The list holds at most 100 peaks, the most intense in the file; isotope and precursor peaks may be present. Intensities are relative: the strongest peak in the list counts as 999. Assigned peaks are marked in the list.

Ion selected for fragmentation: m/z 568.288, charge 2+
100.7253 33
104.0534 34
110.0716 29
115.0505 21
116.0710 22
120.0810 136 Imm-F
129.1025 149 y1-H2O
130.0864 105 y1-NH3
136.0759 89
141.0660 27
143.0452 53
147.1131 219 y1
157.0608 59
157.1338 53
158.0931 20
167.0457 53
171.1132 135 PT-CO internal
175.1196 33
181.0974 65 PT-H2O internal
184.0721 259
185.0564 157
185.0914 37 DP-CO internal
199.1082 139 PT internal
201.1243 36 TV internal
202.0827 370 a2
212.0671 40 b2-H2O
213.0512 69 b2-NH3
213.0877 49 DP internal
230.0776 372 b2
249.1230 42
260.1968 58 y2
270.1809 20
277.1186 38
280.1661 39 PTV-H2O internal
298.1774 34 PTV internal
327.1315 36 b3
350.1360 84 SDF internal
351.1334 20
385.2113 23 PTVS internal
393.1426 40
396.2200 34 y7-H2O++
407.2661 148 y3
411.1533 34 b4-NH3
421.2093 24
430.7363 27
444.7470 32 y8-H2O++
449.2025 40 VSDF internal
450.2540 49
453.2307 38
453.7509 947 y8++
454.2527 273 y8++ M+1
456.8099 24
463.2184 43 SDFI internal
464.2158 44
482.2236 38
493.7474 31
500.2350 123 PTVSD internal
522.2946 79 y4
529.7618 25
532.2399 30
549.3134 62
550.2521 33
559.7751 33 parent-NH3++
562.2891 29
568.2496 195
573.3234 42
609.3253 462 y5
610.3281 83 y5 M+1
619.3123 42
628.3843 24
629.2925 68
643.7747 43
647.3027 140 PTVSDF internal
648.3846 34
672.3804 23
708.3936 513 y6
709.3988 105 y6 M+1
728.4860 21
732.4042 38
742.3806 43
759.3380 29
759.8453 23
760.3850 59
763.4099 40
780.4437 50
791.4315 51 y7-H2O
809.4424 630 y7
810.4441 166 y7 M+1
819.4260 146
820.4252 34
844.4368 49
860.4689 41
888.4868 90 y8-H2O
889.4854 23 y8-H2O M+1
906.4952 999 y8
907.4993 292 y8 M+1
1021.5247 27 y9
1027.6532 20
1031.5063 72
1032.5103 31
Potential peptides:
  NDPTVSDFIK, 99%
Modified residues: none
Theoretical neutral mass: 1134.5557 Da
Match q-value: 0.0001
Protein: Methyl-coenzyme M reductase I, protein D (mcrD, Q6LWZ8)
Taxon: Methanococcus maripaludis
Observed mass: 1134.561 Da
Residues whose order the peaks leave open: none

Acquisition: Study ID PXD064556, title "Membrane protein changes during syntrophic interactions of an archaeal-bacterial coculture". The study's record names Nitratidesulfovibrio vulgaris str. Hildenborough and Methanococcus maripaludis S2. The sample: treatment: monoculture; material: whole cells; medium: CCMA medium, anaerobic, 37 °C; time: stationary phase. Digestion was done with trypsin. Recorded with HCD fragmentation (instrument: Orbitrap Exploris 480).